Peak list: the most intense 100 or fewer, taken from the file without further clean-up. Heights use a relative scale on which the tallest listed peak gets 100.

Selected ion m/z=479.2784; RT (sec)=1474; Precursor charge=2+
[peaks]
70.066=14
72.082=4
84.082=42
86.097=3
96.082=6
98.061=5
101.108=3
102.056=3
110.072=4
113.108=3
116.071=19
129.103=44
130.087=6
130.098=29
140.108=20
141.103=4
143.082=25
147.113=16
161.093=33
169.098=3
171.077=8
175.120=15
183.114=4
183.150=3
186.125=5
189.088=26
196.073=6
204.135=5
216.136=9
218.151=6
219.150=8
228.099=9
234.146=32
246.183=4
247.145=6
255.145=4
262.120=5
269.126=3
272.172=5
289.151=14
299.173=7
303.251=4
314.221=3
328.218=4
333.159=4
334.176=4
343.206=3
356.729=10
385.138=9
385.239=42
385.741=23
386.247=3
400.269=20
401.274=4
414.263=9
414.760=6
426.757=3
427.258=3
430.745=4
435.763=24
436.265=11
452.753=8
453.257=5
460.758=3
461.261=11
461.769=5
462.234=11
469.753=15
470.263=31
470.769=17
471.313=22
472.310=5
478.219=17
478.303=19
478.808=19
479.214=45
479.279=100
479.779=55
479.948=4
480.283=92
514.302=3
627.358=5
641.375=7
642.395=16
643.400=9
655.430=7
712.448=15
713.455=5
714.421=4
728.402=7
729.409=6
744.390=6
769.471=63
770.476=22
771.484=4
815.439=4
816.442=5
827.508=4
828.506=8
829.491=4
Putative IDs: {"STGGK(prop)APRK": "90%"}
PTMs: propionylation on K5 | Molecular formula: C40H72N14O13 | Theoretical neutral mass: 956.5403 Da | Intensity explained: 46%
Fragment annotation:
imm P: 70.07
imm K-NH3: 84.08
imm K: 101.11
y(1)-H2O: 129.10
y(1)-NH3: 130.09
y(1): 147.11
a(2): 161.09
b(2)-H2O: 171.08
b(2): 189.09
b(3)-H2O: 228.10
internal-GGK(prop): 299.17
y(5)²⁺: 328.22
y(6)²⁺: 356.73
y(7)²⁺: 385.24
y(7)²⁺ M+1: 385.74
y(3): 400.27
y(3) M+1: 401.27
y(8)-H2O²⁺: 426.76
y(8)-H2O²⁺ M+1: 427.26
y(8)²⁺: 435.76
y(8)²⁺ M+1: 436.27
precursor²⁺: 479.28
precursor²⁺ M+1: 479.78
y(5): 655.43
y(6): 712.45
y(6) M+1: 713.46
y(7): 769.47
y(7) M+1: 770.48
y(7) M+2: 771.48

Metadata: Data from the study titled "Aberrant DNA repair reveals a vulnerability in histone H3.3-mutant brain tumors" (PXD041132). Species: Homo sapiens. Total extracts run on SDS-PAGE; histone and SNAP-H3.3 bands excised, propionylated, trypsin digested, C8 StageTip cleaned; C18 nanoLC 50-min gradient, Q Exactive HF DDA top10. The sample: strain: U2OS; material: cells (histone gel bands from total extract). Peptides were generated by digestion with trypsin. Spectra were recorded on Q Exactive HF using HCD fragmentation.